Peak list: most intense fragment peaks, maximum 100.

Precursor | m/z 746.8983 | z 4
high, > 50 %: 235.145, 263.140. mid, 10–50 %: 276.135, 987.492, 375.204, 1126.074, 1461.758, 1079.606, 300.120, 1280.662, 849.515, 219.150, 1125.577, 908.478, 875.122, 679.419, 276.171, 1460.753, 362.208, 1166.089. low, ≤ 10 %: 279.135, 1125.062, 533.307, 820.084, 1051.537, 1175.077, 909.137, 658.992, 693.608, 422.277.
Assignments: 235.145 -> a2, 263.140 -> b2, 276.135 -> int(FQ), 276.171 -> int(FK), 300.120 -> int(PSD), 362.208 -> b3, 375.204 -> int(VFQ), 422.277 -> y3, 533.307 -> y4-H2O, 679.419 -> y5, 849.515 -> y7, 875.122 -> y21^3+, 987.492 -> y16^2+, 1051.537 -> y17^2+, 1079.606 -> y9, 1125.062 -> y18^2+, 1166.089 -> y19-NH3^2+, 1280.662 -> y10-NH3, 1460.753 -> y11
Leading candidate: VYVFQVFKPSDLTYW(diox)TEGLKEFKK
Confidence in the match: toss-up
Lower-ranked matches: none found
Neutral mass: 2983.564 Da

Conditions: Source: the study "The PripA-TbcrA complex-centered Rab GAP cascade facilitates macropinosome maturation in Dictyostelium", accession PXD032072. Biological source: Dictyostelium discoideum. The proteins had been digested by trypsin. These are HCD spectra acquired on Q Exactive.